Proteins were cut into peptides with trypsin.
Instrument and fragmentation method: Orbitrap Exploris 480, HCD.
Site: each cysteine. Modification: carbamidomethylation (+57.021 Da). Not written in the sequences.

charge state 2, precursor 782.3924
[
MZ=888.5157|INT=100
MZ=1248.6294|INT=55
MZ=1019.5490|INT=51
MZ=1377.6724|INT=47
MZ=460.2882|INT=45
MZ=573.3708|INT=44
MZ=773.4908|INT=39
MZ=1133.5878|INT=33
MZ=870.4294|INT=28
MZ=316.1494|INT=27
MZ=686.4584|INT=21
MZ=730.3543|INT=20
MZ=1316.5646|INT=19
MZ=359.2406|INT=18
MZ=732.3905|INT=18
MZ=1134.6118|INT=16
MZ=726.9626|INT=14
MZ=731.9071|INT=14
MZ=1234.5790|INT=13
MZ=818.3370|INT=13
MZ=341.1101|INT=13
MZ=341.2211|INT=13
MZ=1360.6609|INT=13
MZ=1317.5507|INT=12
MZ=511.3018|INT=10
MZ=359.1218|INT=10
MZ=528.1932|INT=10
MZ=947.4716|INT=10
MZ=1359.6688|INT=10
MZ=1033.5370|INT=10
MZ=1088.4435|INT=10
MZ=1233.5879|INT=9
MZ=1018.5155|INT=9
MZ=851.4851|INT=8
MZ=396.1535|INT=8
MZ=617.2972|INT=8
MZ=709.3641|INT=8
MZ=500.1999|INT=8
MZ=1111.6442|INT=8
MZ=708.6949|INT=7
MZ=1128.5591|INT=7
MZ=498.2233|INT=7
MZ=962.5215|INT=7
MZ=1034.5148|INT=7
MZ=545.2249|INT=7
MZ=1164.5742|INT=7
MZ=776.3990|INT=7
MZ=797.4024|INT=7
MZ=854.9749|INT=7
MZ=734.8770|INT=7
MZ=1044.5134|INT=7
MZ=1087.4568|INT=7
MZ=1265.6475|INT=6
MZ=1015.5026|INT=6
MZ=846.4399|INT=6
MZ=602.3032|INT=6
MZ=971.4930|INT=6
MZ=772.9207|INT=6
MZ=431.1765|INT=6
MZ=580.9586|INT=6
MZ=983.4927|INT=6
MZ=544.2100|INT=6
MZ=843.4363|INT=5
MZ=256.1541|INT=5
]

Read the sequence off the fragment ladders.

Precursor at m/z 782.3924 and 2+, hence neutral mass 1562.770 Da.

The y-ion series, read from the C-terminus, with a start of 19.018 (water plus a proton):
y 359.2406: +340.2228 = a gap, left open
y 460.2882: +101.0476 = T
y 573.3708: +113.0826 = L/I
y 686.4584: +113.0876 = L/I
y 773.4908: +87.0324 = S
y 888.5157: +115.0249 = D
y 1019.5490: +131.0333 = M
y 1133.5878: +114.0388 = N
y 1248.6294: +115.0416 = D
y 1377.6724: +129.0430 = E
How far from the last y ion to MH+? 186.11 = possibly S + V (order not shown)

Here is the b series, read from the N-terminus and starting from a proton (1.007):
b 316.1494: +315.1421 = a gap, left open
b 431.1765: +115.0271 = D
b 545.2249: +114.0484 = N

What the steps support is <186.11>EDNMDSLLT<340.2228>; they leave the rest open. L = Leu or Ile.

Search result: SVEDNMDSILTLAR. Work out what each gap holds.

186.11: SV, 186.100 by calculation
340.2228: LAR, 340.222 by calculation
Calculated mass 1562.761 Da; observed 1562.770 Da.

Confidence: 90%
Annotated peaks:
m/z 359.2406: y3
m/z 460.2882: y4
m/z 573.3708: y5
m/z 686.4584: y6
m/z 773.4908: y7
m/z 888.5157: y8
m/z 1019.5490: y9
m/z 1133.5878: y10
m/z 1248.6294: y11
m/z 1377.6724: y12
m/z 316.1494: b3
m/z 431.1765: b4
m/z 545.2249: b5
m/z 1359.6688: y12-H2O
m/z 1360.6609: y12-NH3
m/z 730.3543: y13-NH3^2
m/z 528.1932: b5-NH3
m/z 1087.4568: b10-NH3
m/z 341.1101: EDN-H2O internal
m/z 359.1218: EDN internal